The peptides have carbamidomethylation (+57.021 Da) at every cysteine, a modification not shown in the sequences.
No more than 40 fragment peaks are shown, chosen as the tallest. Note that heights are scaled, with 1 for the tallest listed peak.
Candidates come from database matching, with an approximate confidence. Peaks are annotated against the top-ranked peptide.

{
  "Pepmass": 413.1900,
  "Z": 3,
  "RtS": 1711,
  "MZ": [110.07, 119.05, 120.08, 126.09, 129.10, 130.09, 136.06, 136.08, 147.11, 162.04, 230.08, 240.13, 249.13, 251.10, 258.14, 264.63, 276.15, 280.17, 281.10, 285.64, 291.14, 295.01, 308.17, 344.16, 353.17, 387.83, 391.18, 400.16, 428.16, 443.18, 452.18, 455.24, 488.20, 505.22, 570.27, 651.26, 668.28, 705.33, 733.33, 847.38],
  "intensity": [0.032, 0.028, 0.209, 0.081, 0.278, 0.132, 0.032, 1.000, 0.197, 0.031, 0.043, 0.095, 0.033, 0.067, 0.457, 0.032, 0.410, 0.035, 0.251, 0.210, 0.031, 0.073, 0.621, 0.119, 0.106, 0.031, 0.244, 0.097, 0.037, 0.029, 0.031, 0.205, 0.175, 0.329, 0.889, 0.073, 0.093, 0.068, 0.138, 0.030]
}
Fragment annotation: 136.08 imm Y, 570.27 b4+, 308.17 b2+, 258.14 y2-H2O+, 276.15 y2+, 505.22 y4+, 129.10 y1-H2O+, 391.18 y3+, 285.64 b4++, 120.08 imm F, 455.24 b3+, 147.11 y1+, 488.20 y4-NH3+, 733.33 b5+, 130.09 y1-NH3+, 400.16 internal HFD, 668.28 y5+, 651.26 y5-NH3+, 230.08 internal ND, 280.17 a2+, 110.07 imm H, 291.14 b2-NH3+, 847.38 b6+
Rank 1: [Acetyl]-KHFDYNDEK
Assignment confidence: strong, 90%
Competing matches: none
PTMs: acetylation on the N-terminus | Mass error: +5.7 ppm | Matched intensity: 84% | Organism: Homo sapiens | Precursor neutral mass: 1236.548 Da

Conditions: This sample is of Homo sapiens origin. Enzymatic digestion was performed using trypsin. Fragmentation method: HCD.